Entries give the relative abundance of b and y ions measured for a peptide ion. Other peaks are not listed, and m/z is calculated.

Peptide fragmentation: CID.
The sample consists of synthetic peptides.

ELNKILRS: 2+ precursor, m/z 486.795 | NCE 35
243.134:223 <b2>
244.663:106 <y4++>
262.151:270 <y2>
299.682:12 <b5++>
308.711:71 <y5++>
356.224:94 <b6++>
357.177:223 <b3>
365.732:611 <y6++>
375.235:999 <y3>
422.274:400 <y7++>
434.274:705 <b7++>
488.319:35 <y4>
598.356:94 <b5>
616.414:388 <y5>
711.440:47 <b6>
730.457:447 <y6>

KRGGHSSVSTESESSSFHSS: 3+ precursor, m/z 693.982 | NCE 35
268.656:70 <b5++>
285.203:40 <b2>
312.172:170 <b6++>
330.141:50 <y3>
355.688:30 <b7++>
399.246:50 <b4>
405.222:320 <b8++>
448.738:180 <b9++>
477.209:70 <y4>
499.262:150 <b10++>
536.305:110 <b5>
542.215:50 <y10++>
564.241:999 <y5>
592.739:50 <y11++>
607.300:390 <b12++>
623.337:80 <b6>
636.255:70 <y12++>
651.273:190 <y6>
671.821:589 <b13++>
710.369:20 <b7>
715.337:120 <b14++>
738.305:330 <y7>
758.853:260 <b15++>
772.821:20 <y15++>
802.369:220 <b16++>
809.438:110 <b8>
841.350:20 <y16++>
867.348:450 <y8>
875.903:809 <b17++>
944.433:330 <b18++>
954.380:390 <y9>
976.422:170 <y19++>
1083.422:110 <y10>
1126.560:40 <b11>
1184.470:150 <y11>
1271.502:150 <y12>
1370.571:10 <y13>

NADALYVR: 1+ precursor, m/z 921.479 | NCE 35
437.251:20 <y3>
485.235:20 <b5>
550.335:20 <y4>
621.372:999 <y5>
648.299:30 <b6>
736.399:40 <y6>
747.367:10 <b7>
807.436:20 <y7>

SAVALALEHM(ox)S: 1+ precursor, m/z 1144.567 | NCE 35
390.144:180 <y3>
442.266:20 <b5>
513.303:80 <b6>
519.187:80 <y4>
626.387:110 <b7>
632.271:150 <y5>
703.308:170 <y6>
755.430:230 <b8>
816.392:120 <y7>
887.429:160 <y8>
892.489:999 <b9>
986.498:70 <y9>
1039.524:939 <b10>
1057.535:70 <y10>

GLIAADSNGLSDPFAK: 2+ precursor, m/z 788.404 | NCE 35
284.197:50 <b3>
355.234:60 <b4>
365.218:20 <y3>
426.271:90 <b5>
462.271:999 <y4>
518.259:20 <y10++>
541.298:70 <b6>
577.298:599 <y5>
611.291:20 <y12++>
628.330:70 <b7>
646.810:110 <y13++>
664.330:539 <y6>
703.352:150 <y14++>
742.373:130 <b8>
759.894:50 <y15++>
777.414:120 <y7>
799.394:70 <b9>
834.436:210 <y8>
912.479:270 <b10>
948.479:150 <y9>
999.511:390 <b11>
1035.510:250 <y10>
1114.537:989 <b12>
1150.537:300 <y11>
1221.575:230 <y12>
1292.612:170 <y13>
1358.659:170 <b14>
1429.696:160 <b15>

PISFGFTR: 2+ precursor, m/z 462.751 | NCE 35
175.119:30 <y1>
211.144:230 <b2>
276.167:10 <y2>
298.176:80 <b3>
357.682:20 <y6++>
423.235:30 <y3>
445.245:80 <b4>
480.257:120 <y4>
502.266:20 <b5>
627.325:130 <y5>
714.357:999 <y6>
827.441:60 <y7>

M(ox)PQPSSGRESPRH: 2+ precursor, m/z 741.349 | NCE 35
496.263:230 <y4>
555.276:77 <y10++>
619.305:154 <y11++>
663.815:999 <b12++>
701.292:154 <b7>
986.436:230 <b9>

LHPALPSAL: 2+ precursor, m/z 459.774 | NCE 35
132.102:30 <y1>
203.139:110 <y2>
251.150:90 <b2>
290.171:30 <y3>
358.708:20 <b7++>
387.224:999 <y4>
394.227:659 <b8++>
403.232:70 <y8++>
419.240:50 <b4>
500.308:40 <y5>
532.324:999 <b5>
629.377:40 <b6>
668.398:80 <y7>
716.409:220 <b7>
787.446:490 <b8>

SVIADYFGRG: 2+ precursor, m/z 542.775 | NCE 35
187.108:480 <b2>
232.140:60 <y2>
289.162:340 <y3>
300.192:450 <b3>
371.229:340 <b4>
393.182:40 <y7++>
436.230:380 <y4>
449.725:969 <y8++>
486.256:270 <b5>
499.259:80 <y9++>
505.259:979 <b9++>
599.294:380 <y5>
649.319:220 <b6>
714.321:639 <y6>
785.358:909 <y7>
796.388:160 <b7>
853.409:70 <b8>
898.442:999 <y8>

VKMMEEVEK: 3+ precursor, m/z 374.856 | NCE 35
147.113:190 <y1>
188.116:30 <y3++>
228.171:80 <b2>
252.637:40 <y4++>
276.155:120 <y2>
310.151:260 <b5++>
317.158:40 <y5++>
359.211:200 <b3>
382.678:20 <y6++>
424.206:30 <b7++>
448.199:370 <y7++>
488.728:90 <b8++>
490.252:80 <b4>
504.266:509 <y4>
512.246:999 <y8++>
619.294:100 <b5>
633.309:160 <y5>
748.337:80 <b6>
764.349:30 <y6>
847.405:20 <b7>
895.390:20 <y7>

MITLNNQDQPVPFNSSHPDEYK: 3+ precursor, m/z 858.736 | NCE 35
310.176:20 <y2>
346.180:30 <b3>
439.219:20 <y3>
459.264:10 <b4>
481.714:30 <y8++>
538.736:50 <y9++>
554.246:40 <y4>
573.307:20 <b5>
612.270:30 <y10++>
651.298:120 <y5>
660.796:999 <y11++>
687.349:30 <b6>
710.331:20 <y12++>
758.857:330 <y13++>
788.357:40 <y6>
815.408:80 <b7>
822.886:180 <y14++>
875.389:20 <y7>
880.400:130 <y15++>
930.435:70 <b8>
944.429:70 <y16++>
962.421:70 <y8>
1001.451:230 <y17++>
1010.981:30 <b18++>
1058.494:420 <b9>
1068.494:30 <b19++>
1076.464:20 <y9>
1115.014:260 <y19++>
1133.016:20 <b20++>
1165.538:809 <y20++>
1222.080:30 <y21++>
1223.533:10 <y10>
1254.615:190 <b11>
1320.585:230 <y11>

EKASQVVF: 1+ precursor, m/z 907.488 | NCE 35
329.182:20 <b3>
364.223:180 <y3>
416.214:90 <b4>
544.273:999 <b5>
742.409:140 <b7>

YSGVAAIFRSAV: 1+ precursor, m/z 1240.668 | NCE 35
407.193:10 <b4>
432.257:70 <y4>
478.230:30 <b5>
549.267:140 <b6>
579.325:100 <y5>
662.351:160 <b7>
692.409:110 <y6>
763.446:150 <y7>
809.419:70 <b8>
834.483:100 <y8>
933.552:80 <y9>
965.520:999 <b9>
990.573:310 <y10>
1052.552:330 <b10>
1077.605:100 <y11>
1123.589:509 <b11>

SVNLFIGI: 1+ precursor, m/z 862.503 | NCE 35
301.151:60 <b3>
414.235:100 <b4>
449.276:60 <y4>
561.303:380 <b5>
562.360:60 <y5>
674.387:739 <b6>
676.403:100 <y6>
731.409:999 <b7>